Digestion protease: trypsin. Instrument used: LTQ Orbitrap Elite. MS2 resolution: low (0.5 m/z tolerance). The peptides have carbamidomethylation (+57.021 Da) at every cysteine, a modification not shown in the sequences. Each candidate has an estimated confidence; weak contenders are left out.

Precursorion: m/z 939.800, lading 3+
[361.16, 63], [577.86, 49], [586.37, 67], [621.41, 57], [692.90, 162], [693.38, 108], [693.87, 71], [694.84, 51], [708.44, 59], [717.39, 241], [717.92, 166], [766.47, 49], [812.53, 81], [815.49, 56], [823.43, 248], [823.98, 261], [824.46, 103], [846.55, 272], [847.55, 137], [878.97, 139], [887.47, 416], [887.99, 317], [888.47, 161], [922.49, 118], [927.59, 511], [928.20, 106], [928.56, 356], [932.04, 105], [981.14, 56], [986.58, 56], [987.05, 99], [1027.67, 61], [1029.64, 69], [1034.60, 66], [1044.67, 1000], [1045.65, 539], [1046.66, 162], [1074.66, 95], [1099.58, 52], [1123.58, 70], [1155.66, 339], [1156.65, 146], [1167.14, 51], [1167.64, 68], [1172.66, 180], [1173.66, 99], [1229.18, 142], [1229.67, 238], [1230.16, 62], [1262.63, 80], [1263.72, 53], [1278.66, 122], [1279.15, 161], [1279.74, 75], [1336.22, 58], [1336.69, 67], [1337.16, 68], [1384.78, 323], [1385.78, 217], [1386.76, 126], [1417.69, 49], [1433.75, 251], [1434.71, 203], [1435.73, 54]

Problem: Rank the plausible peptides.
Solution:
#1 KRGEDIIDFGMGNPDQPTPQFIVDK (99%)

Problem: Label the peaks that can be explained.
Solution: 361.16: y3, 621.41: y5, 846.55: y7, 1044.67: y9, 1172.66: y10, 1384.78: y12, 692.90: y12^2+, 586.37: b5, 812.53: b7, 927.59: b8, 1074.66: b9, 1262.63: b11, 1433.75: b13, 717.39: b13^2+, 823.43: b15^2+, 887.47: b16^2+, 986.58: b18^2+, 1229.18: b22^2+, 1278.66: b23^2+, 1027.67: y9-NH3, 1155.66: y10-NH3, 708.44: b13-H2O^2+, 847.55: y7 13C, 1045.65: y9 13C, 1156.65: y10-NH3 13C, 1173.66: y10 13C, 1263.72: b11 13C, 1385.78: y12 13C, 1434.71: b13 13C

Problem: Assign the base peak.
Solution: Peak m/z 1044.67 -> y9: the last 9 residues (PTPQFIVDK), charge 1+.

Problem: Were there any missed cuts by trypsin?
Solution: Missed after K1 and R2; count 2.

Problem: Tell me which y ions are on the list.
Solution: y3, y5, y7, y9, y10 and y12.

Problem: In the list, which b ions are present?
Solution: b5, b7, b8, b9, b11, b13, b15, b16, b18, b22 and b23.